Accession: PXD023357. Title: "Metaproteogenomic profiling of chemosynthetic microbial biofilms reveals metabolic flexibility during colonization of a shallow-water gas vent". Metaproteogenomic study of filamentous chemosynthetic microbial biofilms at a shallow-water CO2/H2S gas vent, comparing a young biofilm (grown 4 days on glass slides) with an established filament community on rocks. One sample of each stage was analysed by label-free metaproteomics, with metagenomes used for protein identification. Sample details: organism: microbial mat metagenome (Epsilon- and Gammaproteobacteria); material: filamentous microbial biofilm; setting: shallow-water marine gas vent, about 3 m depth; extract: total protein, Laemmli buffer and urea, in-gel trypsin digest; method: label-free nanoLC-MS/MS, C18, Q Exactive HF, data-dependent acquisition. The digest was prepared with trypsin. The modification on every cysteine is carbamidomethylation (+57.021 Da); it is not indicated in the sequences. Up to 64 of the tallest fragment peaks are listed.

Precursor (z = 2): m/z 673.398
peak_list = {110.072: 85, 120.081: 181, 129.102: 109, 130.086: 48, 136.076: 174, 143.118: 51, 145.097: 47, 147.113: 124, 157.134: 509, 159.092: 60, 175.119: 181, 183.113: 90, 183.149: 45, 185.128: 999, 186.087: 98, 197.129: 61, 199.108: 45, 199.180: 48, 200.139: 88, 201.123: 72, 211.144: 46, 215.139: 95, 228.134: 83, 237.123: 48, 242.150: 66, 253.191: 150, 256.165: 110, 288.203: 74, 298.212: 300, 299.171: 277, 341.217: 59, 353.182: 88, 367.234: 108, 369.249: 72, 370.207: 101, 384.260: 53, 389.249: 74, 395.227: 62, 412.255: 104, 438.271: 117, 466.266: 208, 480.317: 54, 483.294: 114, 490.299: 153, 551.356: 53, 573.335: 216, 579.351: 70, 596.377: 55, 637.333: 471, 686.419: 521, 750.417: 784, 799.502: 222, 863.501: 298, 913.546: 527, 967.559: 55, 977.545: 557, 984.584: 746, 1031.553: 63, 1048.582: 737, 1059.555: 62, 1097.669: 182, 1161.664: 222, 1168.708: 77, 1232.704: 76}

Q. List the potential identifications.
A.
- LAIANLIM[Oxidation]TTLR 0.99

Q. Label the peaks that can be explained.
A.
  157.134 a2
  175.119 y1
  185.128 b2
  186.087 int. AN
  197.129 int. TL-H2O
  200.139 int. NL-CO
  215.139 int. TL
  228.134 int. NL
  256.165 int. AIA
  288.203 y2
  298.212 b3
  299.171 int. IAN
  341.217 int. NLI
  369.249 b4
  370.207 int. AIAN
  389.249 y3
  412.255 int. IANL
  466.266 b5-NH3
  483.294 b5
  490.299 y4
  573.335 y5-CH4SO
  579.351 b6-NH3
  596.377 b6
  637.333 y5
  686.419 y6-CH4SO
  750.417 y6
  799.502 y7-CH4SO
  863.501 y7
  913.546 y8-CH4SO
  977.545 y8
  984.584 y9-CH4SO
  1031.553 y9-NH3
  1048.582 y9
  1097.669 y10-CH4SO
  1161.664 y10
  1168.708 y11-CH4SO
  1232.704 y11

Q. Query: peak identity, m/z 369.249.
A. The m/z 369.249 peak is b4, meaning the first 4 residues (LAIA), charge 1+.

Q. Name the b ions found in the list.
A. b2, b3, b4, b5 and b6.

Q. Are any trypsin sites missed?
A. The peptide contains none.

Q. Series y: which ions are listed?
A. y1, y2, y3, y4, y5, y6, y7, y8, y9, y10 and y11.